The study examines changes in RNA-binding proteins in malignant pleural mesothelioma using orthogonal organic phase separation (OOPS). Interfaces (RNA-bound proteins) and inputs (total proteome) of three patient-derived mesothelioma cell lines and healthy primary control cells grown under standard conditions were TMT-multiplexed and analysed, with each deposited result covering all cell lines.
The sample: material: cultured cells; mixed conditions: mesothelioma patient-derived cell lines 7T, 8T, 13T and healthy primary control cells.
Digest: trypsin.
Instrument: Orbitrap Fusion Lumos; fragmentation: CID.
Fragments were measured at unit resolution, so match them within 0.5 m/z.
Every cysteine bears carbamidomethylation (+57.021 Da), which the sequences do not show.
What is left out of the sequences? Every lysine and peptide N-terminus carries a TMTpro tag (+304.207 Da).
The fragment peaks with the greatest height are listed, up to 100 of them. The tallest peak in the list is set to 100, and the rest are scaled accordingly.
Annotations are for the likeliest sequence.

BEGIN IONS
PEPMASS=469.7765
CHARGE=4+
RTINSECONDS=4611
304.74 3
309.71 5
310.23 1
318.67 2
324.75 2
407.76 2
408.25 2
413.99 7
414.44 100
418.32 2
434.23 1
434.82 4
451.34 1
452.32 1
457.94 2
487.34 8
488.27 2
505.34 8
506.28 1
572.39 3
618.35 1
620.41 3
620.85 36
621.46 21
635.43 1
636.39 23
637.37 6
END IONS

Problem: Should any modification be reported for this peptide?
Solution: No reportable modification.

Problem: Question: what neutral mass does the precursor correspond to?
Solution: M = (m/z − 1.00728) × 4 = 1875.077 Da.

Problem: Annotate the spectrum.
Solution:
572.39	y7++
620.85	y8++
414.44	y8+++
505.34	b2
636.39	b3
506.28	b2 iso1
637.37	b3 iso1

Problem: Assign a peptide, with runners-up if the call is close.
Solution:
1. ISMPDVDLHLK (almost certain, 99%)

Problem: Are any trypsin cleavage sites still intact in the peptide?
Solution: No.

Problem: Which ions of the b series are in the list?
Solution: b2 and b3.

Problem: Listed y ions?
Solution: y7 and y8.